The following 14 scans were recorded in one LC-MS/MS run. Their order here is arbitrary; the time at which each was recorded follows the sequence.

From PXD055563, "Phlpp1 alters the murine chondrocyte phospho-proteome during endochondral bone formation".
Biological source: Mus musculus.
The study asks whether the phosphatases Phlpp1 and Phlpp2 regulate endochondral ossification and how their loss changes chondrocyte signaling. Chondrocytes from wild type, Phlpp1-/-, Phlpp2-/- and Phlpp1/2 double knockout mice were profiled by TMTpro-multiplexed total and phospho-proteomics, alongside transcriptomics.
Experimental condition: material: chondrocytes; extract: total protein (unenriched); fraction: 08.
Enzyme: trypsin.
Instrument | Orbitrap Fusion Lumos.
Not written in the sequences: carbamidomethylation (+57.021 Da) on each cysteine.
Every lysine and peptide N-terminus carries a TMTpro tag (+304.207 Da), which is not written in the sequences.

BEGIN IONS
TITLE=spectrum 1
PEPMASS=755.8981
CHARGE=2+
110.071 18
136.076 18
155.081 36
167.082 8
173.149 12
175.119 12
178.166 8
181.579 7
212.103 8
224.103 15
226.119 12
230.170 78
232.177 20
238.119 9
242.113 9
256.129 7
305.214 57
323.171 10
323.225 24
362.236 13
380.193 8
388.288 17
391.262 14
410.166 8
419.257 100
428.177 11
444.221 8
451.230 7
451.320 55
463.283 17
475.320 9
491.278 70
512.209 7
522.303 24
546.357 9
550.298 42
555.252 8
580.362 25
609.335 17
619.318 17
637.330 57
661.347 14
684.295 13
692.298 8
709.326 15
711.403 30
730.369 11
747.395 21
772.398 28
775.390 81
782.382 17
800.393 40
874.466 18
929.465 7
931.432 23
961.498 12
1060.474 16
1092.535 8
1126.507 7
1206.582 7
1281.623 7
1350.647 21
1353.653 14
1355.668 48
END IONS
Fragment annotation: {"b1": 419.257, "b3": 637.330, "cleaved tag": 305.214, "y1": 451.320, "b2": 550.298, "b4": 800.393, "y3": 711.403, "a4": 772.398, "y2": 580.362, "a2": 522.303, "b5": 931.432, "Imm-Y": 136.076, "y4": 874.466, "a3": 609.335, "b4-H2O": 782.382, "b3-H2O": 619.318, "b6": 1060.474, "a1": 391.262, "y5": 961.498, "y6": 1092.535}
Top candidate: NMSYMEK (confidence 0.99)
Elution time: 60.5 minutes

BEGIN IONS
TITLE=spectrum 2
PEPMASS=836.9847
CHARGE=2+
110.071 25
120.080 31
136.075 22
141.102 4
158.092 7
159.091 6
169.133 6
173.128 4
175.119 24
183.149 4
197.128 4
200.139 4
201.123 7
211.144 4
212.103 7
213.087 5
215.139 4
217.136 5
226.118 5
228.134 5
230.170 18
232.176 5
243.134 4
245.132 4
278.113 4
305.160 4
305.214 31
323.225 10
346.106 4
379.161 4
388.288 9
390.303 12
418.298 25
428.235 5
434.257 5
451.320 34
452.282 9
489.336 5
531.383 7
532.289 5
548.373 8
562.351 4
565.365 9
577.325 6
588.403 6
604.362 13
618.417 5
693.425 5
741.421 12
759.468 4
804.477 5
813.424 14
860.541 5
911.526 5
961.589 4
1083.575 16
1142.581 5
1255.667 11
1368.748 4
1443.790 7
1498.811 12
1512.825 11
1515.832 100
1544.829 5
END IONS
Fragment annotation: {"Imm-F": 120.080, "cleaved tag": 305.214, "b1": 418.298, "y1": 175.119, "Imm-Y": 136.075, "y6": 813.424, "a1": 390.303, "y10": 1255.667, "b2": 531.383, "y1-NH3": 158.092, "y9": 1142.581, "b5": 860.541, "y4-NH3": 532.289, "b3": 618.417, "y2-NH3": 305.160, "int(TYN)": 379.161, "b6": 961.589}
Top candidate: IISLETYNLFR (confidence 0.99)
Elution time: 116.8 minutes

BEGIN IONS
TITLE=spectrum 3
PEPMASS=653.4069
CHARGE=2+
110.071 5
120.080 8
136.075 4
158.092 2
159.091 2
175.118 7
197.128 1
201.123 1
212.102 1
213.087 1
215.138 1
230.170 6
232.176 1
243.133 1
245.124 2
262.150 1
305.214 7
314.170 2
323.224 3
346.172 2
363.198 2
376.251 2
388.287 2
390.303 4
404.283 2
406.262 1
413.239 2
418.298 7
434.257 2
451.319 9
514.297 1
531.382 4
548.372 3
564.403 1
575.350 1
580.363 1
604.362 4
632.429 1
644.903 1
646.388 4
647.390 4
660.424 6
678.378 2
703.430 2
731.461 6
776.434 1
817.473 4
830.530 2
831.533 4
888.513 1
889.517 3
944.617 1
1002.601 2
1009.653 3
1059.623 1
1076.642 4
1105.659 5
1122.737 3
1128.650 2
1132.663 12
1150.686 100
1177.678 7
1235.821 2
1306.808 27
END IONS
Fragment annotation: {"b1": 418.298, "y1": 175.118, "cleaved tag": 305.214, "b4": 731.461, "b3": 660.424, "a1": 390.303, "b2": 531.382, "y6": 646.388, "y3-NH3": 346.172, "y1-NH3": 158.092, "b5": 830.530, "y3": 363.198, "y2-NH3": 245.124, "y8": 888.513, "a3": 632.429, "y2": 262.150, "y5": 575.350}
Top candidate: LLEAVLTSR (confidence 0.99)
Elution time: 107.8 minutes

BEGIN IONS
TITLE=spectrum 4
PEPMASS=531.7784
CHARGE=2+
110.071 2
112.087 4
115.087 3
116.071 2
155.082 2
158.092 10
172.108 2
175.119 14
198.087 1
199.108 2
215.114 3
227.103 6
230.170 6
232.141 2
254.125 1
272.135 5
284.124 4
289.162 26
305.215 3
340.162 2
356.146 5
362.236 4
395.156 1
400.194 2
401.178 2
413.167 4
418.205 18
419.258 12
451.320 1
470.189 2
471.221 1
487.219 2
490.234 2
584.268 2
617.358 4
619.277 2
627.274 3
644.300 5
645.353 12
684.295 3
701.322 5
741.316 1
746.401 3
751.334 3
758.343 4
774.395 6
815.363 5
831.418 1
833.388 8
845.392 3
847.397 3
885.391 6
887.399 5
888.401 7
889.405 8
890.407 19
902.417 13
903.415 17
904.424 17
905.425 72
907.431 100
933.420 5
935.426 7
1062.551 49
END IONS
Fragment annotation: {"precursor": 1062.551, "y3": 289.162, "y4": 418.205, "y1": 175.119, "b4": 645.353, "b2": 419.258, "y1-NH3": 158.092, "b5": 774.395, "y7": 701.322, "int(PEE)": 356.146, "y6": 644.300, "y3-NH3": 272.135, "b1": 362.236, "a4": 617.358, "int(GPEE)": 413.167, "Imm-R-NH3": 112.087, "int(GPE)": 284.124, "y7-NH3": 684.295, "y2-NH3": 215.114, "a5": 746.401, "y6-NH3": 627.274, "cleaved tag": 305.215, "y4-NH3": 401.178, "int(PEEGG)": 470.189, "y4-H2O": 400.194, "y2": 232.141, "b6": 831.418}
Top candidate: GGPEEGGR (confidence 0.99)
Elution time: 19.2 minutes

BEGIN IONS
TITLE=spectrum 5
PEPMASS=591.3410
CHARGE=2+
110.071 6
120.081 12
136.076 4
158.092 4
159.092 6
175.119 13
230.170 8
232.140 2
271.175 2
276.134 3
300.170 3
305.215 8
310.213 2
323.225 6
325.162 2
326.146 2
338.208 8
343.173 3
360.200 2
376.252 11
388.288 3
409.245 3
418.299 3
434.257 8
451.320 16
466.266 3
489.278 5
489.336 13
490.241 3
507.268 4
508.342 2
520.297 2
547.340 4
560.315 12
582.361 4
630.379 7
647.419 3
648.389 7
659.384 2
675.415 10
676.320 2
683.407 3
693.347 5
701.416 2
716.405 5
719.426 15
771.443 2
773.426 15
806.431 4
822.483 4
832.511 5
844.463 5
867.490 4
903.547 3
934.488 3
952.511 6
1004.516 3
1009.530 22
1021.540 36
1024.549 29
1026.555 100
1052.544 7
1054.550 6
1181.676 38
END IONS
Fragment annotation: {"precursor": 1181.676, "y1": 175.119, "b2": 489.336, "Imm-F": 120.081, "b1": 376.252, "b3": 675.415, "cleaved tag": 305.215, "Imm-W": 159.092, "y5": 693.347, "y6": 806.431, "y4": 507.268, "y1-NH3": 158.092, "b4": 822.483, "a3": 647.419, "y4-NH3": 490.241, "y3-NH3": 343.173, "y2": 232.140, "y5-NH3": 676.320, "y3": 360.200}
Top candidate: ALWFQGR (confidence 0.99)
Apparently also in the isolation window: EITALAPSTMK/3 at m/z 590.68, with y1 451.320, b2 547.340, y2 582.361, b3 648.389, y3 683.407, b4 719.426, b5 832.511, y5 867.490, b6 903.547
Elution time: 85.5 minutes

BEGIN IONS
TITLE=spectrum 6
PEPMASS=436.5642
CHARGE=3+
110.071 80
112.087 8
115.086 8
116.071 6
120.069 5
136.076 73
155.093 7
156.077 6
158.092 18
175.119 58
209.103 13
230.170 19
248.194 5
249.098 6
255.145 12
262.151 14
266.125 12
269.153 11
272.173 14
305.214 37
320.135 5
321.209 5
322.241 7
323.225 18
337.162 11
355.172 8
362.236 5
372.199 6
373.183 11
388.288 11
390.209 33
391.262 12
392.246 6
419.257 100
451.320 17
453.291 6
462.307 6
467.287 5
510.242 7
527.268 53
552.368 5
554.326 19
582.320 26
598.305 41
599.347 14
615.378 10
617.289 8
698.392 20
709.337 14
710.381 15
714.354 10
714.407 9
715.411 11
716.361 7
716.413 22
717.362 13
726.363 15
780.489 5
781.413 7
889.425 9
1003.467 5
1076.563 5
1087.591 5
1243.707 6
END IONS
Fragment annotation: {"b1": 419.257, "Imm-H": 110.071, "Imm-Y": 136.076, "y1": 175.119, "y4": 527.268, "y5": 598.305, "cleaved tag": 305.214, "y3": 390.209, "b2": 582.320, "a2": 554.326, "y1-NH3": 158.092, "b3": 710.381, "y6": 726.363, "y6-NH3": 709.337, "y2": 262.151, "int(AH)": 209.103, "int(HQ)": 266.125, "a1": 391.262, "int(QAH)": 337.162, "y3-NH3": 373.183, "y7": 889.425, "y6-NH3^2": 355.172, "Imm-R-NH3": 112.087, "b4": 781.413, "y4-NH3": 510.242, "y3-H2O": 372.199}
Top candidate: NYQAHQSR (confidence 0.99)
Elution time: 16.8 minutes

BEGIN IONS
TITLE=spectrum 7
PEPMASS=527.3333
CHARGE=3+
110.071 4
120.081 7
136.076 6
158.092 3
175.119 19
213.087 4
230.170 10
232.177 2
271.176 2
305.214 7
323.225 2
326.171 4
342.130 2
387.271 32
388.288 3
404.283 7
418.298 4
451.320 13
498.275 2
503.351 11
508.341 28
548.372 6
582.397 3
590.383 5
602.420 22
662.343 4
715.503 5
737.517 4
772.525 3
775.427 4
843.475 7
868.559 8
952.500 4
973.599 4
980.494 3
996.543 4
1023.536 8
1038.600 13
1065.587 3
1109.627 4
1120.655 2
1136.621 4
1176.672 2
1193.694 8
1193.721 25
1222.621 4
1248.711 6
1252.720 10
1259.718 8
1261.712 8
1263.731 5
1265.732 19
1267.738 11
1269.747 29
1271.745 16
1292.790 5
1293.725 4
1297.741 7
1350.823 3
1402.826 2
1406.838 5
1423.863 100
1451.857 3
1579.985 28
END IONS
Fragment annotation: {"y3": 387.271, "precursor": 1579.985, "b5": 1193.721, "y1": 175.119, "b2": 868.559, "cleaved tag": 305.214, "y7": 843.475, "b6": 1292.790, "b1": 737.517, "y1-NH3": 158.092, "y2-NH3": 271.176}
Top candidate: KMPLDVLR (confidence 0.98)
Elution time: 82.5 minutes

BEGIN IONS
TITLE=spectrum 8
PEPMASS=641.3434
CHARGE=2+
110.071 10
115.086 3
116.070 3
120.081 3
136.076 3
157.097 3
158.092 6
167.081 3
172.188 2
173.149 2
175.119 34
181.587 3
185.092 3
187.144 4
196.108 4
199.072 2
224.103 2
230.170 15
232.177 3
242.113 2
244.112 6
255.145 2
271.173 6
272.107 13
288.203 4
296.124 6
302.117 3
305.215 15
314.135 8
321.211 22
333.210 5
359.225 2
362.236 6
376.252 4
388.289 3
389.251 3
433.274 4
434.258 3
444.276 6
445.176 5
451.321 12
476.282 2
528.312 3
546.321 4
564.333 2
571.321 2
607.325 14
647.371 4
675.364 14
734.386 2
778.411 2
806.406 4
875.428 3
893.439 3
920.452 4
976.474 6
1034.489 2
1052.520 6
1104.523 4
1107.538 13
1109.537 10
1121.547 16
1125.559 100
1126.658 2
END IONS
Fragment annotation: {"y1": 175.119, "cleaved tag": 305.215, "b4": 675.364, "y5": 607.325, "int(PSE)": 314.135, "y1-NH3": 158.092, "b1": 362.236, "int(PSE-H2O)": 296.124, "b7-H2O": 976.474, "int(PSEM)": 445.176, "b5": 806.406, "y2": 288.203, "a4": 647.371, "b3": 546.321, "y8": 920.452, "b6-H2O": 875.428, "y3": 389.251, "b6": 893.439, "b3-H2O": 528.312, "y4": 476.282, "a5": 778.411}
Top candidate: GPSEMSTIR (confidence 0.99)
Elution time: 48.3 minutes

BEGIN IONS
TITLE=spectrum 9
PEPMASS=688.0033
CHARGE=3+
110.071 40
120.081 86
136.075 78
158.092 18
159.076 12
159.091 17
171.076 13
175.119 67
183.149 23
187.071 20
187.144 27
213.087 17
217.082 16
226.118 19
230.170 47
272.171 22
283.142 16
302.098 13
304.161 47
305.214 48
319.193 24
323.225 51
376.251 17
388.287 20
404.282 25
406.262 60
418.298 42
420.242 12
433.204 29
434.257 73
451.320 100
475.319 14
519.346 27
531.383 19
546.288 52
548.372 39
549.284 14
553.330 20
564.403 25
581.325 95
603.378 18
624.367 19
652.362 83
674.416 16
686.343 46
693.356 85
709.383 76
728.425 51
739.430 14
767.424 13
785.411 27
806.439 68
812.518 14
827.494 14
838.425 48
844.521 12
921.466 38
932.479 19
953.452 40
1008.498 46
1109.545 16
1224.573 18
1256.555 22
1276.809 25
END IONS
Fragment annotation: {"b2": 581.325, "Imm-F": 120.081, "y5": 693.356, "b3": 652.362, "b4": 709.383, "b1": 434.257, "y6": 806.439, "y1": 175.119, "a1": 406.262, "y4": 546.288, "b5": 838.425, "cleaved tag": 305.214, "y2": 304.161, "y8": 1008.498, "b6": 953.452, "y7": 921.466, "y3": 433.204, "b9": 1256.555, "a2": 553.330, "int(GE)": 187.071, "a3": 624.367, "y10": 1224.573, "y1-NH3": 158.092, "int(DT)": 217.082, "y9": 1109.545, "int(GED)": 302.098, "int(GE-CO)": 159.076}
Top candidate: EFAGEDTSDLFLEER (confidence 0.99)
Elution time: 95.5 minutes

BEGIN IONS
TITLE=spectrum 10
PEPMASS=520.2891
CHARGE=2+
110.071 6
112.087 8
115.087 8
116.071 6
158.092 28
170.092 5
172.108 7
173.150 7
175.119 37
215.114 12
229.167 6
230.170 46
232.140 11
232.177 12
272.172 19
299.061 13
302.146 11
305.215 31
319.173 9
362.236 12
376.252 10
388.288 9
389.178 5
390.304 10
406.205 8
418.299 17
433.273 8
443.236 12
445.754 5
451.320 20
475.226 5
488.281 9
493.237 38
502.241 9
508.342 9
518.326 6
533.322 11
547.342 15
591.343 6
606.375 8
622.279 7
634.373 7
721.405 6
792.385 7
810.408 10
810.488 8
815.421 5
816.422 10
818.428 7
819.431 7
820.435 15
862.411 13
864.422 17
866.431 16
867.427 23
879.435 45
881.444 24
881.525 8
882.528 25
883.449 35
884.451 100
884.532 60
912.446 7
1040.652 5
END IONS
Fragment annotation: {"y5": 493.237, "y1": 175.119, "cleaved tag": 305.215, "y1-NH3": 158.092, "b1": 418.299, "b2": 547.342, "y2-NH3": 215.114, "y3-NH3": 302.146, "y2": 232.140, "a1": 390.304, "y3": 319.173, "y4": 406.205, "Imm-R-NH3": 112.087, "a3": 606.375, "b3": 634.373, "y6": 622.279, "b4": 721.405, "y4-NH3": 389.178, "y5-H2O": 475.226}
Top candidate: LESSSGR (confidence 0.99)
Elution time: 30.6 minutes

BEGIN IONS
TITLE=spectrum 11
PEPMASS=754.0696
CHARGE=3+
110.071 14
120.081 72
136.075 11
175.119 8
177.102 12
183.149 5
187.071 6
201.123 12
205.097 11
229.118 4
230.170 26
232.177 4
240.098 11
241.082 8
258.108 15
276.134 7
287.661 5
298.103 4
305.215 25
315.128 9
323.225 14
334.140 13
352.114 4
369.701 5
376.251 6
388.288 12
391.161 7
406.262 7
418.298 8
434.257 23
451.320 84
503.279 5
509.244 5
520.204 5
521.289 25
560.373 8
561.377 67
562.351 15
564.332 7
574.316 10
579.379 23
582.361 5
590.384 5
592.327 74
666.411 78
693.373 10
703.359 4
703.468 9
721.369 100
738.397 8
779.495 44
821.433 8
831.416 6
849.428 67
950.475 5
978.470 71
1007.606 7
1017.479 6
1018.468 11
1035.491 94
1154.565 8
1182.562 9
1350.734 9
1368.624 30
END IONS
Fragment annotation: {"b4": 721.369, "b7": 1035.491, "y1": 451.320, "y3": 666.411, "b3": 592.327, "Imm-F": 120.081, "b6": 978.470, "b5": 849.428, "y4": 779.495, "b10": 1368.624, "b2": 521.289, "cleaved tag": 305.215, "y2": 579.379, "b1": 434.257, "int(EQ)": 258.108, "y2-NH3": 562.351, "int(EGF)": 334.140, "int(GF-CO)": 177.102, "int(LS)": 201.123, "int(GF)": 205.097, "int(EQ-H2O)": 240.098, "b7-NH3": 1018.468, "a4": 693.373, "b3-H2O": 574.316, "int(QEG)": 315.128, "b8": 1182.562, "a8": 1154.565, "a5": 821.433, "y6": 1007.606, "int(GFAD)": 391.161, "a3": 564.332, "int(GFA)": 276.134, "a1": 406.262, "b7-H2O": 1017.479, "b5-H2O": 831.416, "int(EG)": 187.071, "a6": 950.475, "b2-H2O": 503.279, "b4-H2O": 703.359, "int(DI)": 229.118}
Top candidate: ESAEQEGFADILSQK (confidence 0.99)
Elution time: 97.5 minutes

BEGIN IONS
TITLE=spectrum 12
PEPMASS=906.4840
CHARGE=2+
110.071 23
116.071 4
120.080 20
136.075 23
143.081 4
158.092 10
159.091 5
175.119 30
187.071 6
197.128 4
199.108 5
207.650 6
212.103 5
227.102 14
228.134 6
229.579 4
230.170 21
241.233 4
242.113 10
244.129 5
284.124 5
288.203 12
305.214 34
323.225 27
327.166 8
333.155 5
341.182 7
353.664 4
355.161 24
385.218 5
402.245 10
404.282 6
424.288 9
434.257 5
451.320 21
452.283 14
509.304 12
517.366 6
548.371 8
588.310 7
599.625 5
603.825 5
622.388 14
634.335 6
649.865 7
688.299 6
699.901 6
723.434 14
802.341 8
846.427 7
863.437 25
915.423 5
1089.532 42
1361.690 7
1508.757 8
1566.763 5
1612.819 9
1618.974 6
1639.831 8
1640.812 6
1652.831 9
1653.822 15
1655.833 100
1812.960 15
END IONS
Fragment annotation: {"y9": 1089.532, "cleaved tag": 305.214, "y1": 175.119, "y7": 863.437, "int(PEQ)": 355.161, "Imm-F": 120.080, "b4": 723.434, "b1": 452.283, "b3": 622.388, "b2": 509.304, "y2": 288.203, "y1-NH3": 158.092, "y3": 402.245, "a1": 424.288, "y5": 588.310, "y3-NH3": 385.218, "int(QFG)": 333.155}
Top candidate: FGLTPEQFGENLR (confidence 0.99)
Elution time: 98.9 minutes

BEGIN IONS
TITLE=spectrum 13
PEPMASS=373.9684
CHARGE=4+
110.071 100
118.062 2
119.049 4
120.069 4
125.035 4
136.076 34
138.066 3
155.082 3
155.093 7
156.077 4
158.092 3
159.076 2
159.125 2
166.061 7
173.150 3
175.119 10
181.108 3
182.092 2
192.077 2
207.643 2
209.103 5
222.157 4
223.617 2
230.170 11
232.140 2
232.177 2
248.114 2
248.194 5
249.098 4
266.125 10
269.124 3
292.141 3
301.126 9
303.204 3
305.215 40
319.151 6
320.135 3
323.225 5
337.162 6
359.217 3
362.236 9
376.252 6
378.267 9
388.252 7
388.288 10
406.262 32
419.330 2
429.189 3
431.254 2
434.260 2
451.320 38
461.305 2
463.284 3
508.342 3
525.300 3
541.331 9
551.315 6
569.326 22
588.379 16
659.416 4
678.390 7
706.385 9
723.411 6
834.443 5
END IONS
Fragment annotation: {"Imm-H": 110.071, "cleaved tag": 305.215, "y1": 451.320, "Imm-Y": 136.076, "b1": 406.262, "b2": 569.326, "y2": 588.379, "int(HQ)": 266.125, "a1": 378.267, "b3": 706.385, "a2": 541.331, "a3": 678.390, "b2-H2O": 551.315, "int(HQA)": 337.162, "b4": 834.443, "int(AH)": 209.103, "y3": 659.416, "int(YHQ)": 429.189, "int(AH-CO)": 181.108}
Top candidate: TYHQAHK (confidence 0.99)
Elution time: 24.2 minutes

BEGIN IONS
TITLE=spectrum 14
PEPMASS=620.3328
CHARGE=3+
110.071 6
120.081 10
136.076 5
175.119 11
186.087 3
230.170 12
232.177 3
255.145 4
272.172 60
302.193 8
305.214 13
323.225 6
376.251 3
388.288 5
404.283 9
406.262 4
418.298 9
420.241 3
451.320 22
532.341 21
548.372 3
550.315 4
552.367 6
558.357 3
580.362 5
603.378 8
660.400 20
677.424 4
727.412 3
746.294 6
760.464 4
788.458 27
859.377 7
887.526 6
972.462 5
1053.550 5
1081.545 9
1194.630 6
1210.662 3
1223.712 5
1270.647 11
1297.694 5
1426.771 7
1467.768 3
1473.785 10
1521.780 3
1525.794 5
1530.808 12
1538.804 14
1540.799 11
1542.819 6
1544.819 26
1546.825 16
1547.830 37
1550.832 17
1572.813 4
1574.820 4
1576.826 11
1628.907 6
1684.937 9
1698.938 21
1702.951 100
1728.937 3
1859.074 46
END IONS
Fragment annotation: {"y2": 272.172, "b5": 788.458, "b2": 532.341, "b4": 660.400, "cleaved tag": 305.214, "y1": 175.119, "b1": 418.298, "b3": 603.378, "y7": 859.377, "y6": 746.294, "b6": 887.526, "y8": 972.462, "a5": 760.464, "y2-NH3": 255.145}
Top candidate: LNAGQVLLDEDDPR (confidence 0.99)
Elution time: 86.8 minutes